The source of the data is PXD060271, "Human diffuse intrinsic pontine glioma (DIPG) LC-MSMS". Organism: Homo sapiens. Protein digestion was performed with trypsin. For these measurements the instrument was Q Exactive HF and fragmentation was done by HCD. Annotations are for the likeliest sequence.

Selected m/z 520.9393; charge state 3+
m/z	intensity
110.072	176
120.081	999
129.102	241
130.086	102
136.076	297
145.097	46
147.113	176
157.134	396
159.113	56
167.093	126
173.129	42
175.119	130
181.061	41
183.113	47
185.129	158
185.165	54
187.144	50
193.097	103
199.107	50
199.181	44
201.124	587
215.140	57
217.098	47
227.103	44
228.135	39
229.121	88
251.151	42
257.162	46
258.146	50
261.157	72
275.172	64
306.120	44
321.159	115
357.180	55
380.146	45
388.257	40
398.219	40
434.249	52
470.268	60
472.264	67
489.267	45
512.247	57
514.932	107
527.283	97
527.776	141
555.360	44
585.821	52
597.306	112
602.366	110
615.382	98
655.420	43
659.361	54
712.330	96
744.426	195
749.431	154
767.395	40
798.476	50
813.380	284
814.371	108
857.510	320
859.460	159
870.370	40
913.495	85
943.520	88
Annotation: 175.119: y1+ +R, 602.366: y5+, 749.431: y6+ +F, 943.520: y7+ +H[+57.0215], 472.264: y7++, 585.821: y9++ +VQ, 659.361: y10++ +F, 257.162: y2-NH3+, 527.283: y8-H2O++, 527.776: y8-NH3++, 514.932: p-H2O+++, 110.072: imm H, 120.081: imm F
Sequence: QDFVQH[+57.0215]FSQIVR
Conf.: strong
Next best: none
Modifications: carbamidomethylation on H6 | Elemental formula: C70H105N21O20 | Error: +7.4 ppm | Bonds covered: 6 of 11 | Protein match: Farnesyl pyrophosphate synthase (FDPS, P14324) | Location: 81-92 | Order not fixed by the main ion series: Q1-D2, V4-Q5, S8-V11